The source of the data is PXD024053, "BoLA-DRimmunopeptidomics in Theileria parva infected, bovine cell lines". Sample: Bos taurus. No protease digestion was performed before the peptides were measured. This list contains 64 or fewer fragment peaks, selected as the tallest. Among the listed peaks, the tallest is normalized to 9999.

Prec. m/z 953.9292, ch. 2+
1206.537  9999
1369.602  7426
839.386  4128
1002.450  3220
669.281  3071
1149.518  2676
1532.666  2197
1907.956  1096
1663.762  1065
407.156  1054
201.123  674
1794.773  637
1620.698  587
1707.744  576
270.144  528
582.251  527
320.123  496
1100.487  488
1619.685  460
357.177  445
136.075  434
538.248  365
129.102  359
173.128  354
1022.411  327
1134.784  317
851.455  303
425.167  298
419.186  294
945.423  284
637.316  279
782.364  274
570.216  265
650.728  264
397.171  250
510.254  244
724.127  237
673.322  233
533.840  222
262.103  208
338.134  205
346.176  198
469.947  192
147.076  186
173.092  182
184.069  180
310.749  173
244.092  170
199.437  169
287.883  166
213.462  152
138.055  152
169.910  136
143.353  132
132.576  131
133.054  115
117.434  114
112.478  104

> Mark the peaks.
[(136.075, "imm Y"), (173.128, "a2"), (201.123, "b2"), (244.092, "SSS-18 internal"), (262.103, "SSS internal"), (270.144, "b3-18"), (320.123, "SSY-18 internal"), (338.134, "SSY internal"), (357.177, "b4-18"), (419.186, "y3"), (425.167, "SSSY internal"), (510.254, "a5"), (538.248, "b5"), (582.251, "y4"), (669.281, "y5"), (782.364, "y6"), (839.386, "y7"), (1002.450, "y8"), (1149.518, "y9"), (1206.537, "y10"), (1369.602, "y11"), (1532.666, "y12"), (1619.685, "y13"), (1620.698, "y13 13C")]

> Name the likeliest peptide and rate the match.
ISSSYYGFYGISYRDE [99%]

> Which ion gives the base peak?
What appears at m/z 1206.537 is y10, namely the last 10 residues (GFYGISYRDE), charge 1+.

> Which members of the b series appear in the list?
b2 and b5.